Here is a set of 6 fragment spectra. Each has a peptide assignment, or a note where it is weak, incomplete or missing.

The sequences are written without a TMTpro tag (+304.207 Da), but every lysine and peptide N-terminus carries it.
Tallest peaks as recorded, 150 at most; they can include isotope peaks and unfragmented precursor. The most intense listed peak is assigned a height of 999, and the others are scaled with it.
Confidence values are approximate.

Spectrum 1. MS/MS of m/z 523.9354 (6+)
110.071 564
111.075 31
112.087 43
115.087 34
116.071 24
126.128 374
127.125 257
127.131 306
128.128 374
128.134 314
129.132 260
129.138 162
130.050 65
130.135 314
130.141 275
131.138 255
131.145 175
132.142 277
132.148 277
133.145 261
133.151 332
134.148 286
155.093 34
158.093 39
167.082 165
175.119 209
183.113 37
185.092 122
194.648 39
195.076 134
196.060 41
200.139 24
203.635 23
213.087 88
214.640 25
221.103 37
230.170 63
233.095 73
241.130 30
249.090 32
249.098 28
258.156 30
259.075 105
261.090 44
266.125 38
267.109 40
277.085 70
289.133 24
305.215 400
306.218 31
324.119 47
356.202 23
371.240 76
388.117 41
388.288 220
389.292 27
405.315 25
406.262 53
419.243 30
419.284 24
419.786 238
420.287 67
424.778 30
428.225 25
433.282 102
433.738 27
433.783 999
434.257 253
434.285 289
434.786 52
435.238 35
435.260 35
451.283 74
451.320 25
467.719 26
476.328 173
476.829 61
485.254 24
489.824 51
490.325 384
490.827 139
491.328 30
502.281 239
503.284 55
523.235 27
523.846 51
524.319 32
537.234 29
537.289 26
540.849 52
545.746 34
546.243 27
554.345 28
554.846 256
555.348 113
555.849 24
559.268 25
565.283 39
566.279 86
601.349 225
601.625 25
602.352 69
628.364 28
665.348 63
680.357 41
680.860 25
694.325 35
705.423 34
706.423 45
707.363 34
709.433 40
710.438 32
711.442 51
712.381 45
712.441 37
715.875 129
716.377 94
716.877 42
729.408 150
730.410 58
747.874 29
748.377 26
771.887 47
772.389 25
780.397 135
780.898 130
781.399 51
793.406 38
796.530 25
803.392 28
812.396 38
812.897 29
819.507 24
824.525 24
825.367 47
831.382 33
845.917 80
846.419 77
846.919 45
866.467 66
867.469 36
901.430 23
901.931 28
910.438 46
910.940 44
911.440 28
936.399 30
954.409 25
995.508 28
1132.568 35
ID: EKLEM[Oxidation]EMEAARHEHQVM[Oxidation]LMR (moderate, 65%) / EKLEMEM[Oxidation]EAARHEHQVM[Oxidation]LMR (very weak, 25%) / EKLEM[Oxidation]EMEAARHEHQVMLM[Oxidation]R (very weak, 5%)
Marked peaks, assuming the first:
110.071 → immonium H
111.075 → immonium H isotope
112.087 → immonium R-NH3
126.128 → tag reporter
127.125 → tag reporter
127.131 → tag reporter
128.128 → tag reporter
128.134 → tag reporter
129.132 → tag reporter
129.138 → tag reporter
130.135 → tag reporter
130.141 → tag reporter
131.138 → tag reporter
131.145 → tag reporter
132.142 → tag reporter
132.148 → tag reporter
133.145 → tag reporter
133.151 → tag reporter
134.148 → tag reporter
158.093 → y1-NH3
175.119 → y1
289.133 → y2-NH3
305.215 → whole tag
306.218 → whole tag isotope
406.262 → a1
419.243 → y3
424.778 → b2-H2O++
428.225 → internal-EAAR
433.783 → b2++
434.257 → b1
434.285 → b2++ isotope
434.786 → b2++ 2nd isotope
490.325 → b3++
490.827 → b3++ isotope
491.328 → b3++ 2nd isotope
502.281 → y4-CH4SO
503.284 → y4-CH4SO isotope
554.846 → b4++
555.348 → b4++ isotope
555.849 → b4++ 2nd isotope
566.279 → y4
601.349 → y5-CH4SO
602.352 → y5-CH4SO isotope
628.364 → b5++
665.348 → y5
715.875 → y12-CH4SO++
716.377 → y12-CH4SO++ isotope
716.877 → y12-CH4SO++ 2nd isotope
729.408 → y6-CH4SO
730.410 → y6-CH4SO isotope
747.874 → y12++
748.377 → y12++ isotope
780.397 → y13-CH4SO++
780.898 → y13-CH4SO++ isotope
781.399 → y13-CH4SO++ 2nd isotope
793.406 → y6
803.392 → y13-H2O++
812.396 → y13++
812.897 → y13++ isotope
866.467 → y7-CH4SO
867.469 → y7-CH4SO isotope
995.508 → y8-CH4SO
1132.568 → y9-CH4SO

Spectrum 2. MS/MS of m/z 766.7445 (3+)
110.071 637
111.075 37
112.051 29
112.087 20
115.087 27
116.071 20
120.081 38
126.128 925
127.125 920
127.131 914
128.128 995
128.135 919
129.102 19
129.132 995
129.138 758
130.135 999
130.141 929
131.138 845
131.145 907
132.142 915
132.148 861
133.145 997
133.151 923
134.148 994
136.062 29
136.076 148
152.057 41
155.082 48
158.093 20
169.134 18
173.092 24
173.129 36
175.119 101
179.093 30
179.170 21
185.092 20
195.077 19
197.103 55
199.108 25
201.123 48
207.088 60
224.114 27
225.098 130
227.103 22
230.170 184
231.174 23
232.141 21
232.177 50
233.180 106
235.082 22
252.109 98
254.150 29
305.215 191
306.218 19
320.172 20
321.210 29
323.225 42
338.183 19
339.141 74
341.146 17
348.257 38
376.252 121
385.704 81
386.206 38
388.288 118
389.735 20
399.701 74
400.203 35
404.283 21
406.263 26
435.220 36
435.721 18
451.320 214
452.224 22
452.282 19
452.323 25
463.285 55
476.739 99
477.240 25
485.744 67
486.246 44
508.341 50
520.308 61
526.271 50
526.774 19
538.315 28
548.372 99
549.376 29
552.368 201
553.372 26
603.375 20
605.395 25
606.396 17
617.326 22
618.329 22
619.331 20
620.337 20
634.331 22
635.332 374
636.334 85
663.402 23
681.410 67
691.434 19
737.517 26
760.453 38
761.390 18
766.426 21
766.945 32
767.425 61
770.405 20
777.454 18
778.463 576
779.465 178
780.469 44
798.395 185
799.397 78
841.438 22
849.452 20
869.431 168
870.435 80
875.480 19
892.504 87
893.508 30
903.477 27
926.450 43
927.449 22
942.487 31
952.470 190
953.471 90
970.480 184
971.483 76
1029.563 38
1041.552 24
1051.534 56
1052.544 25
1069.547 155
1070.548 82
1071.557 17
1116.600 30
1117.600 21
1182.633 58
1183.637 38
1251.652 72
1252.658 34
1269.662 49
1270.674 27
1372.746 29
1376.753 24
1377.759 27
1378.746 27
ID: ASGNYATVISHNPETK with an M+1 precursor (strong, 90%)
Marked peaks:
110.071 → immonium H
111.075 → immonium H isotope
126.128 → tag reporter
127.125 → tag reporter
127.131 → tag reporter
128.128 → tag reporter
128.135 → tag reporter
129.132 → tag reporter
129.138 → tag reporter
130.135 → tag reporter
130.141 → tag reporter
131.138 → tag reporter
131.145 → tag reporter
132.142 → tag reporter
132.148 → tag reporter
133.145 → tag reporter
133.151 → tag reporter
134.148 → tag reporter
136.076 → immonium Y
305.215 → whole tag
306.218 → whole tag isotope
320.172 → internal-ISH-H2O
338.183 → internal-ISH
339.141 → internal-SHN
341.146 → internal-NPE
348.257 → a1
376.252 → b1
389.735 → y4++
435.220 → internal-YATV
451.320 → y1
452.224 → internal-ISHN
452.323 → y1 isotope
463.285 → b2
520.308 → b3
552.368 → y2
553.372 → y2 isotope
617.326 → b4-NH3
618.329 → b4-NH3 isotope
663.402 → y3-H2O
681.410 → y3
760.453 → y4-H2O
778.463 → y4
779.465 → y4 isotope
780.469 → y4 2nd isotope
875.480 → y5-NH3
892.504 → y5
893.508 → y5 isotope
952.470 → b7-NH3
953.471 → b7-NH3 isotope
1029.563 → y6
1051.534 → b8-NH3
1052.544 → b8-NH3 isotope
1116.600 → y7
1117.600 → y7 isotope
1251.652 → b10-NH3
1252.658 → b10-NH3 isotope

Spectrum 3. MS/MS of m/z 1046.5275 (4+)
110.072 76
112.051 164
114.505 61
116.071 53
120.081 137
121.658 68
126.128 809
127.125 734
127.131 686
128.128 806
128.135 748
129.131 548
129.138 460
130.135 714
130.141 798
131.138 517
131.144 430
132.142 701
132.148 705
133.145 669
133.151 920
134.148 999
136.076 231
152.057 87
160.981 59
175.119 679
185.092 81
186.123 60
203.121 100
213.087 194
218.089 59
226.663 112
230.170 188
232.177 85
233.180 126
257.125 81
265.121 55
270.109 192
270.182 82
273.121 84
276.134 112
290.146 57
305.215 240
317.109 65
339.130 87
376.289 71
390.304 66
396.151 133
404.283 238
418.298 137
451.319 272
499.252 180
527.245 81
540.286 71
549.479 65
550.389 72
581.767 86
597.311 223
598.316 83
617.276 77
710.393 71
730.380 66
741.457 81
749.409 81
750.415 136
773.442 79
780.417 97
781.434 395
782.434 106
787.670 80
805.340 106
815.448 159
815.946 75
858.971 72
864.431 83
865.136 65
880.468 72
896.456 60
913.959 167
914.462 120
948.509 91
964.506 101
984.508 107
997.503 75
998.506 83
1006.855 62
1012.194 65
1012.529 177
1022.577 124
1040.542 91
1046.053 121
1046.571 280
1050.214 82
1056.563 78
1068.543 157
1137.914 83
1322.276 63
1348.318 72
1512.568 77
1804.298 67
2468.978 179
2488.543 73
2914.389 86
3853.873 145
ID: VLECLASGIVMPDGSGIYDPCEKEATDAIGHLDR (strong, 90%)
Marked peaks:
110.072 → immonium H
126.128 → tag reporter
127.125 → tag reporter
127.131 → tag reporter
128.128 → tag reporter
128.135 → tag reporter
129.131 → tag reporter
129.138 → tag reporter
130.135 → tag reporter
130.141 → tag reporter
131.138 → tag reporter
131.144 → tag reporter
132.142 → tag reporter
132.148 → tag reporter
133.145 → tag reporter
133.151 → tag reporter
134.148 → tag reporter
136.076 → immonium Y
175.119 → y1
270.109 → internal-PDG
270.182 → internal-GIV
273.121 → y2-NH3
290.146 → y2
305.215 → whole tag
317.109 → internal-DGSG
376.289 → a1
404.283 → b1
499.252 → y9++
527.245 → internal-PDGSGI
540.286 → y4
597.311 → y5
598.316 → y5 isotope
710.393 → y6
749.409 → b4
781.434 → y7
782.434 → y7 isotope
815.448 → y12++
815.946 → y12++ isotope
896.456 → y8
997.503 → y9
998.506 → y9 isotope
1068.543 → y10

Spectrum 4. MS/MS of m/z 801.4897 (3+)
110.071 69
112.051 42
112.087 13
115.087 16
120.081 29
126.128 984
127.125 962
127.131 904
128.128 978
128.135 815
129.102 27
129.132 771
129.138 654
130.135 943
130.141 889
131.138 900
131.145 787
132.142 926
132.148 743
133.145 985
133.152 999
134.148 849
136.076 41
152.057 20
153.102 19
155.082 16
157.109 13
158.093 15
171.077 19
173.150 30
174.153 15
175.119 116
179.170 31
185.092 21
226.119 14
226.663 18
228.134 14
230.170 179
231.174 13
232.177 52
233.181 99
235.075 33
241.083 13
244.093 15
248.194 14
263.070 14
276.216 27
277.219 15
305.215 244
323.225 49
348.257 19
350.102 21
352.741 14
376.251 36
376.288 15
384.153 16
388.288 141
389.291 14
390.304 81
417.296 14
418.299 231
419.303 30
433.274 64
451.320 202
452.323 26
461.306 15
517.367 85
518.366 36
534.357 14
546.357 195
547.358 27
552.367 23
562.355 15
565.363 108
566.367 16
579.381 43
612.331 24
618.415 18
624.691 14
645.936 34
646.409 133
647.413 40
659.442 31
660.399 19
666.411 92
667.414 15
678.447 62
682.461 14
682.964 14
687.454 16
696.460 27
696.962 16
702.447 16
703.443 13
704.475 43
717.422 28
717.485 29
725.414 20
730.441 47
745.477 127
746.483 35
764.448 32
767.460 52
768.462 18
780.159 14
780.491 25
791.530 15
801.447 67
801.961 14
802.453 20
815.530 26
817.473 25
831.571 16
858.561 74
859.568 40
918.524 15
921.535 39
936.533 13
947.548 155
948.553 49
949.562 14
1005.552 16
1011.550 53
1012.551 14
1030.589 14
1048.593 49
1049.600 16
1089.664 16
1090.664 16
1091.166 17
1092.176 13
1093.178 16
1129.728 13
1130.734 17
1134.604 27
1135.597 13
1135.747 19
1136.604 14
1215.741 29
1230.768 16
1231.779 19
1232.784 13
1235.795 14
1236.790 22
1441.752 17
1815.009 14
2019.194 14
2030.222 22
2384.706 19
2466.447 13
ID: LVEVIKTPM[Oxidation]TSQK (very strong, 99%)
Marked peaks:
126.128 → tag reporter
127.125 → tag reporter
127.131 → tag reporter
128.128 → tag reporter
128.135 → tag reporter
129.132 → tag reporter
129.138 → tag reporter
130.135 → tag reporter
130.141 → tag reporter
131.138 → tag reporter
131.145 → tag reporter
132.142 → tag reporter
132.148 → tag reporter
133.145 → tag reporter
133.152 → tag reporter
134.148 → tag reporter
305.215 → whole tag
390.304 → a1
418.299 → b1
419.303 → b1 isotope
451.320 → y1
452.323 → y1 isotope
517.367 → b2
518.366 → b2 isotope
562.355 → y2-NH3
579.381 → y2
618.415 → a3
645.936 → b6++
646.409 → b3
647.413 → b3 isotope
666.411 → y3
667.414 → y3 isotope
687.454 → b7-H2O++
696.460 → b7++
696.962 → b7++ isotope
717.485 → a4
745.477 → b4
746.483 → b4 isotope
767.460 → y4
768.462 → y4 isotope
780.159 → precursor-CH4SO+++
780.491 → precursor-CH4SO+++ isotope
858.561 → b5
859.568 → b5 isotope
947.548 → y6-CH4SO
948.553 → y6-CH4SO isotope
949.562 → y6-CH4SO 2nd isotope
1011.550 → y6
1012.551 → y6 isotope
1048.593 → y7-CH4SO
1049.600 → y7-CH4SO isotope

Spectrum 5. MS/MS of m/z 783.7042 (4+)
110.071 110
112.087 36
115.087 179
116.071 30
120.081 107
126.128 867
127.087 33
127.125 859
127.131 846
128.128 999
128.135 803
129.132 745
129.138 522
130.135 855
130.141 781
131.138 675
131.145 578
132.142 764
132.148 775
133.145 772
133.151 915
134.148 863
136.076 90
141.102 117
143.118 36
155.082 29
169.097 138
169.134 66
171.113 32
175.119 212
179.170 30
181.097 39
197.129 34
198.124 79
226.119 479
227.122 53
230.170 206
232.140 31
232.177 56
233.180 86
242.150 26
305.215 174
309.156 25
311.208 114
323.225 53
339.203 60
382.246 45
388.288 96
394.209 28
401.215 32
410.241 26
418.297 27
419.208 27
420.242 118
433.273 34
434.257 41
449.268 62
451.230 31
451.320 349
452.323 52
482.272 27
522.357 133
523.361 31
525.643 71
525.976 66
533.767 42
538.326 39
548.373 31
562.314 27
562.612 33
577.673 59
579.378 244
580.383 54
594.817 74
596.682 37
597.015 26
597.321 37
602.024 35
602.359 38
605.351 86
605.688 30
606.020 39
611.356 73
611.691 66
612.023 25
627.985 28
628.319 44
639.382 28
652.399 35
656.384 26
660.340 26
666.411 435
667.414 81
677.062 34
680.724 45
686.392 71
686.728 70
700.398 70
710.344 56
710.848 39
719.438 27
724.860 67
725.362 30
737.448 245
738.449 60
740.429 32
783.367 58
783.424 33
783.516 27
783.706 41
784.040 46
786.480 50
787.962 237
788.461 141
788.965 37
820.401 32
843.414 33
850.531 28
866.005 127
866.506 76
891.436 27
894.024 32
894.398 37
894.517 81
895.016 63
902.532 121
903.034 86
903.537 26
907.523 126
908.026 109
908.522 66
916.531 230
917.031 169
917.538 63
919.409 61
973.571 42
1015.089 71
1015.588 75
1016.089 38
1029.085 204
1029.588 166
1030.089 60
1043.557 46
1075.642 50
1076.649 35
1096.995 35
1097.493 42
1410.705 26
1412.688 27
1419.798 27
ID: DKRPLSGPDVGTPQPAGLASGAK (very strong, 99%)
Marked peaks:
112.087 → immonium R-NH3
126.128 → tag reporter
127.125 → tag reporter
127.131 → tag reporter
128.128 → tag reporter
128.135 → tag reporter
129.132 → tag reporter
129.138 → tag reporter
130.135 → tag reporter
130.141 → tag reporter
131.138 → tag reporter
131.145 → tag reporter
132.142 → tag reporter
132.148 → tag reporter
133.145 → tag reporter
133.151 → tag reporter
134.148 → tag reporter
226.119 → internal-PAG
227.122 → internal-PAG isotope
242.150 → internal-AGL
305.215 → whole tag
339.203 → internal-PAGL
394.209 → internal-PQPA
410.241 → internal-PAGLA
420.242 → b1
451.230 → internal-PQPAG
451.320 → y1
452.323 → y1 isotope
522.357 → y2
523.361 → y2 isotope
525.643 → b9+++
525.976 → b9+++ isotope
538.326 → y9++
577.673 → b11+++
579.378 → y3
580.383 → y3 isotope
611.356 → b12+++
611.691 → b12+++ isotope
612.023 → b12+++ 2nd isotope
666.411 → y4
667.414 → y4 isotope
686.392 → b14+++
686.728 → b14+++ isotope
719.438 → y5-H2O
737.448 → y5
738.449 → y5 isotope
783.706 → precursor++++
787.962 → b9++
788.461 → b9++ isotope
788.965 → b9++ 2nd isotope
850.531 → y6
866.005 → b11++
866.506 → b11++ isotope
907.523 → b12-H2O++
908.026 → b12-H2O++ isotope
908.522 → b12-H2O++ 2nd isotope
916.531 → b12++
917.031 → b12++ isotope
917.538 → b12++ 2nd isotope
1029.085 → b14++
1029.588 → b14++ isotope
1030.089 → b14++ 2nd isotope
1075.642 → y9
1076.649 → y9 isotope

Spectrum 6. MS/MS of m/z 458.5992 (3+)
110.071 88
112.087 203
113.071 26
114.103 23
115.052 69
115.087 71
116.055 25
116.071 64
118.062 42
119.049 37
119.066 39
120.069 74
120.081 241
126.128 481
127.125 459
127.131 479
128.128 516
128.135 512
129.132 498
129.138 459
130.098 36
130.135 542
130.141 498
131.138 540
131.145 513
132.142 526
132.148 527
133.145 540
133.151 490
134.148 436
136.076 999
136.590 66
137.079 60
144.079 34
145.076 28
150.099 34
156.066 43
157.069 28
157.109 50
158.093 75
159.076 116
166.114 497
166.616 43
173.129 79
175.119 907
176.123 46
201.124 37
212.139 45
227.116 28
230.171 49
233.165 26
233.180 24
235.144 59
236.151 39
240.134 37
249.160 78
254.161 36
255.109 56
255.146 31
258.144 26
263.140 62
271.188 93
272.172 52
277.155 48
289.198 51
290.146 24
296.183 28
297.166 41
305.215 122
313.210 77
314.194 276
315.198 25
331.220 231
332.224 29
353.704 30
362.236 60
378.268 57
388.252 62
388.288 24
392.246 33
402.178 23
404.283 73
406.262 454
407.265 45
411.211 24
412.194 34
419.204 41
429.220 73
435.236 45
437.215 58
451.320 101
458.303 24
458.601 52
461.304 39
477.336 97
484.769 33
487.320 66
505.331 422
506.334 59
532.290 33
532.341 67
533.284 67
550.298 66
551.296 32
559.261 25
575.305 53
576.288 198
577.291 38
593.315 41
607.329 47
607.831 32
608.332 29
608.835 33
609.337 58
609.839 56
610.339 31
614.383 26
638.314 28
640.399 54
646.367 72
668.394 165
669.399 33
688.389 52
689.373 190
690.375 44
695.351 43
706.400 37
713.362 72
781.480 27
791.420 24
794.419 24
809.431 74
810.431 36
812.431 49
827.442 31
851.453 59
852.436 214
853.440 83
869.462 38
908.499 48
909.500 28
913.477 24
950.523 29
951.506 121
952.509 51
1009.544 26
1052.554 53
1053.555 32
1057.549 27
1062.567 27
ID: TVYLFDRR (very strong, 99%)
Marked peaks:
112.087 → immonium R-NH3
120.081 → immonium F
126.128 → tag reporter
127.125 → tag reporter
127.131 → tag reporter
128.128 → tag reporter
128.135 → tag reporter
129.132 → tag reporter
129.138 → tag reporter
130.135 → tag reporter
130.141 → tag reporter
131.138 → tag reporter
131.145 → tag reporter
132.142 → tag reporter
132.148 → tag reporter
133.145 → tag reporter
133.151 → tag reporter
134.148 → tag reporter
136.076 → immonium Y
137.079 → immonium Y isotope
157.109 → y1-H2O
158.093 → y1-NH3
166.114 → y2++
166.616 → y2++ isotope
175.119 → y1
176.123 → y1 isotope
235.144 → internal-VY-CO
249.160 → internal-YL-CO
263.140 → internal-VY
277.155 → internal-YL
305.215 → whole tag
313.210 → y2-H2O
314.194 → y2-NH3
315.198 → y2-NH3 isotope
331.220 → y2
332.224 → y2 isotope
353.704 → y5++
378.268 → a1
406.262 → b1
407.265 → b1 isotope
419.204 → internal-FDR
429.220 → y3-NH3
435.236 → y6++
458.601 → precursor+++
477.336 → a2
484.769 → y7++
487.320 → b2-H2O
505.331 → b2
506.334 → b2 isotope
532.290 → internal-LFDR
575.305 → y4-H2O
576.288 → y4-NH3
577.291 → y4-NH3 isotope
593.315 → y4
640.399 → a3
668.394 → b3
669.399 → b3 isotope
688.389 → y5-H2O
689.373 → y5-NH3
690.375 → y5-NH3 isotope
706.400 → y5
781.480 → b4
851.453 → y6-H2O
852.436 → y6-NH3
853.440 → y6-NH3 isotope
869.462 → y6
950.523 → y7-H2O
951.506 → y7-NH3
952.509 → y7-NH3 isotope

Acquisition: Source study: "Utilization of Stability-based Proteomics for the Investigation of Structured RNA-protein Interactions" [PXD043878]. The sample analysed here came from Homo sapiens. Experimental condition: strain: LNCaP; material: nuclear lysate. Digested with trypsin. How were the spectra acquired? On Orbitrap Exploris 480, using HCD.